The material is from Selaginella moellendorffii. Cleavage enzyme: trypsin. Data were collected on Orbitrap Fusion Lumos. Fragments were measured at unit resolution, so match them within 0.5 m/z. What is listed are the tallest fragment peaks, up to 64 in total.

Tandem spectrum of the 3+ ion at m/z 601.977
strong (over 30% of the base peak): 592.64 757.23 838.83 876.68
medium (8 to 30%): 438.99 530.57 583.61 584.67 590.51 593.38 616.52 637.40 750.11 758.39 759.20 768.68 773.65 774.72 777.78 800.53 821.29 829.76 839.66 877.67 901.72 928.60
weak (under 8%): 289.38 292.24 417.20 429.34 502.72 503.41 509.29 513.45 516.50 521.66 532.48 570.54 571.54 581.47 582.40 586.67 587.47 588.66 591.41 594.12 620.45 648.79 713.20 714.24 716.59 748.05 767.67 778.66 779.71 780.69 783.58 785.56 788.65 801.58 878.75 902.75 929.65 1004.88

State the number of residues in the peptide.
15 residues long.

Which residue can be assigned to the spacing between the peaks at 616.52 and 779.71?
Taking the difference yields 163.19, in agreement with tyrosine (Y), residue mass 163.06.

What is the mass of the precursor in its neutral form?
1802.909 Da. Working: subtract the proton mass 1.00728 from the m/z, then multiply by 3.

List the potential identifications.
KYSEEYKPYLVDAAK
Confidence in the match: 99%

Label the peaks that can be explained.
y3 289.38
b2 292.24
y8++ 438.99
y5 503.41
b8++ 513.45
y10++ 584.67
y6 616.52
b5 637.40
y13++ 757.23
y7 779.71
y7 M+1 780.69
b6 800.53
b6 M+1 801.58
b14++ or y14-H2O++ 829.76
y14++ 838.83
y8 876.68
y8 M+1 877.67
b7 928.60
b7 M+1 929.65

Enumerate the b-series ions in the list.
b2, b5, b6, b7 and b8.

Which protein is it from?
Nudix hydrolase domain-containing protein (SELMODRAFT_183198, D8SVX5), residues 372 to 386 (not unique: other genes encoding it, 1).